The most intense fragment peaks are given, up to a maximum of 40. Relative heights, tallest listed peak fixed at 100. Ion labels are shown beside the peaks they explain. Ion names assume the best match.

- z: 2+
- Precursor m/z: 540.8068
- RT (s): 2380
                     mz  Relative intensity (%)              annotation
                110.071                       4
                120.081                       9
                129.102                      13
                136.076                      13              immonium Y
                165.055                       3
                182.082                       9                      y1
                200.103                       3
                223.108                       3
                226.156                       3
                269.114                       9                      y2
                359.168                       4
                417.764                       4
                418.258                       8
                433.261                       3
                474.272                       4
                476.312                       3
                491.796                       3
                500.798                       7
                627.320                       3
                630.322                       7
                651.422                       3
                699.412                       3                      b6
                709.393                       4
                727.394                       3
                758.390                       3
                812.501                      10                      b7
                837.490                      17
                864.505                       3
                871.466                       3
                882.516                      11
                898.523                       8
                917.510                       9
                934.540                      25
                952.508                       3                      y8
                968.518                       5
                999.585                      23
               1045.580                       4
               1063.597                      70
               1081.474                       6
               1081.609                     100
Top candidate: KSKLQNLSY (good, 90%)
Theoretical neutral mass: 1079.5975 Da | Precursor mass error: +1.4 ppm | Intensity explained: 11% | Source protein: Engulfment and cell motility protein 1 (ELMO1, Q92556) | Position in protein: 503-511 | Order not shown by the fragments: S2-N6

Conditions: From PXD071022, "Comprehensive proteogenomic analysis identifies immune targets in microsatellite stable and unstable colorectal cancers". Source organism: Homo sapiens. The sample: material: primary tumor tissue (colon); clinical group: colorectal adenocarcinoma; extract: HLA class I peptides (W6/32 immunoprecipitation). Protease treatment was omitted before the peptides were measured. Instrument | Orbitrap Ascend.